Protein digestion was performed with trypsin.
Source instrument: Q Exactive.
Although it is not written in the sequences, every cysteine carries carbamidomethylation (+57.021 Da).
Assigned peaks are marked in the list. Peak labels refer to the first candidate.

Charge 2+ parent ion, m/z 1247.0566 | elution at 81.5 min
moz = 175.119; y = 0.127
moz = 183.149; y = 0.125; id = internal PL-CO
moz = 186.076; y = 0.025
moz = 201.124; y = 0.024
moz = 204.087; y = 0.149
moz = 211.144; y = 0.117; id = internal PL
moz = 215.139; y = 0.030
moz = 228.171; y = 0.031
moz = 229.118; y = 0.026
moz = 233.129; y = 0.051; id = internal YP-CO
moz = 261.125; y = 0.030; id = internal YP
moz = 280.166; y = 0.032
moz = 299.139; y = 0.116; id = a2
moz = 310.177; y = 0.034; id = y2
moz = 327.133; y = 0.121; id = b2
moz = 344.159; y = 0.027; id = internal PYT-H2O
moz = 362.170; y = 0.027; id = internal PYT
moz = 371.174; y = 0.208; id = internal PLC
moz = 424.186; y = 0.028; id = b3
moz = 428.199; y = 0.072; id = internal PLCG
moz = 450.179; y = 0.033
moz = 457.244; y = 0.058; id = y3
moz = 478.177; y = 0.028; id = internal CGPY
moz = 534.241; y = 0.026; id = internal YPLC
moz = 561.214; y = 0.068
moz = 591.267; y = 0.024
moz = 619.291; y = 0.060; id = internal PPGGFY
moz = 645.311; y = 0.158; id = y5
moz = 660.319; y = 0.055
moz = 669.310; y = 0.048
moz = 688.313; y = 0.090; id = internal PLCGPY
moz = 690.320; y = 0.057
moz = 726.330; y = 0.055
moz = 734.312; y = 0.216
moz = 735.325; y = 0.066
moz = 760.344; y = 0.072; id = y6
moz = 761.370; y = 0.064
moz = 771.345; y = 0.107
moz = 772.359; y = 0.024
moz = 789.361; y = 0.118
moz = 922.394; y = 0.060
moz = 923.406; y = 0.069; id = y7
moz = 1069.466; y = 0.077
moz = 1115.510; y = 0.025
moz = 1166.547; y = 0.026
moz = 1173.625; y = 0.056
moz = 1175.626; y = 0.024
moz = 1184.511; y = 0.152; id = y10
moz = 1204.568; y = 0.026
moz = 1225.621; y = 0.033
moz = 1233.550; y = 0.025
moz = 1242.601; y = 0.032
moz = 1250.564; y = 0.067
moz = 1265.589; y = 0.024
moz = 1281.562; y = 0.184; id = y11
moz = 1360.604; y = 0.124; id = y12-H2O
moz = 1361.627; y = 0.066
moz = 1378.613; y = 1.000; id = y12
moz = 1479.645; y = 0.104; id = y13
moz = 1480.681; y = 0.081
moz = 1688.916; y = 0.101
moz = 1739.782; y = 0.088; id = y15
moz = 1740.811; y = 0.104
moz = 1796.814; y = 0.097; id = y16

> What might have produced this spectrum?
YYPLCGPYTPPGGFYDGMFYK [secure]